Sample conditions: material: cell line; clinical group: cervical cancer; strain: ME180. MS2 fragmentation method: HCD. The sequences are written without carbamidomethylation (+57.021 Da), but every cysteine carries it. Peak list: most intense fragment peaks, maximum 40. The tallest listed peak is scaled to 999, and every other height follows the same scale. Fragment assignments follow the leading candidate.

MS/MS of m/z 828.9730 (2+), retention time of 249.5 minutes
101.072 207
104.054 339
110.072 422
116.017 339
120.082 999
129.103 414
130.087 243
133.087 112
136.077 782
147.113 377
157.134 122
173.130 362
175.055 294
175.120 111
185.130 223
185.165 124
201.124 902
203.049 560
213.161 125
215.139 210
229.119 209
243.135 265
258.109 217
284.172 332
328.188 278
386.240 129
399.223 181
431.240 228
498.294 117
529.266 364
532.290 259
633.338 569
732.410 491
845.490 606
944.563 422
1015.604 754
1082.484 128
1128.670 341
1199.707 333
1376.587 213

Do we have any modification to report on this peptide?
Modifications to report: none.

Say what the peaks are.
147.113 is y1; 284.172 is y2; 431.240 is y3; 532.290 is y4; 633.338 is y5; 732.410 is y6; 845.490 is y7; 944.563 is y8; 1015.604 is y9; 1128.670 is y10; 1199.707 is y11; 201.124 is b2; 529.266 is b5; 129.103 is y1-H2O; 130.087 is y1-NH3; 173.130 is a2; 157.134 is int(AL-CO); 185.130 is int(AL); 185.165 is int(VL-CO); 213.161 is int(VL); 215.139 is int(LE-CO); 243.135 is int(LE); 258.109 is int(EQ); 101.072 is immonium Q; 110.072 is immonium H; 120.082 is immonium F

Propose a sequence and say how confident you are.
SLEQALAVLVTTFHK
Confidence: 99%

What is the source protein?
Protein S100-A2 (S100A2, P29034), residues 5 to 19.

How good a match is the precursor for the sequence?
theoretical_mz=828.9696; error=+4.1 ppm.

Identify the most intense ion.
Ion immonium F is the peak at m/z 120.082: the immonium ion of phenylalanine.